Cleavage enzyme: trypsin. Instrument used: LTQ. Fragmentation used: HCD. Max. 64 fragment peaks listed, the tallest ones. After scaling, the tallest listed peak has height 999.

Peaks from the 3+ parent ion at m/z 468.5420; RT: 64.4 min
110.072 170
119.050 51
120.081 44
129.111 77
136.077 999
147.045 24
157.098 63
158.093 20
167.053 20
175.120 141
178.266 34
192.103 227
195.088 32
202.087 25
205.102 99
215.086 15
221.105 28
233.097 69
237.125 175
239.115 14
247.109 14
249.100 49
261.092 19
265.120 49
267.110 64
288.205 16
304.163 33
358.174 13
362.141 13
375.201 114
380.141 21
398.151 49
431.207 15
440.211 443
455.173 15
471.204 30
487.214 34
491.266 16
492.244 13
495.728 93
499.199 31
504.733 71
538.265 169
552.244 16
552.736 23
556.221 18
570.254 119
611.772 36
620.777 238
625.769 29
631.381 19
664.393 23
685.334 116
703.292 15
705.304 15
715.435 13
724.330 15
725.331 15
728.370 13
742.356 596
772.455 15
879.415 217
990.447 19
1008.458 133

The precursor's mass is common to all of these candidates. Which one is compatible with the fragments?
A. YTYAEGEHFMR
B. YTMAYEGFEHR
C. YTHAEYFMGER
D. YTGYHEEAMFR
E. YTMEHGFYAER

It is E, YTMEHGFYAER.

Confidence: secure, 99%
Interpreted peaks:
immonium H	110.072
immonium F	120.081
immonium Y	136.077
y(1)-NH3	158.093
y(1)	175.120
internal HG	195.088
internal TM-CO	205.102
internal TM-H2O	215.086
internal TM	233.097
a(2)	237.125
internal EH-CO	239.115
b(2)-H2O	247.109
internal EH-H2O	249.100
internal ME	261.092
b(2)	265.120
internal EH	267.110
y(2)	304.163
y(3)-NH3	358.174
internal TME	362.141
y(3)	375.201
internal MEH-H2O	380.141
internal MEH	398.151
y(7)-H2O²⁺	431.207
y(7)²⁺	440.211
internal MEHG	455.173
internal EHGF	471.204
y(8)-H2O²⁺	495.728
internal TMEH	499.199
y(8)²⁺	504.733
y(4)	538.265
y(9)²⁺	570.254
y(10)-H2O²⁺	611.772
y(10)²⁺	620.777
y(5)	685.334
y(6)-NH3	725.331
y(6)	742.356
y(7)	879.415
y(8)-H2O	990.447
y(8)	1008.458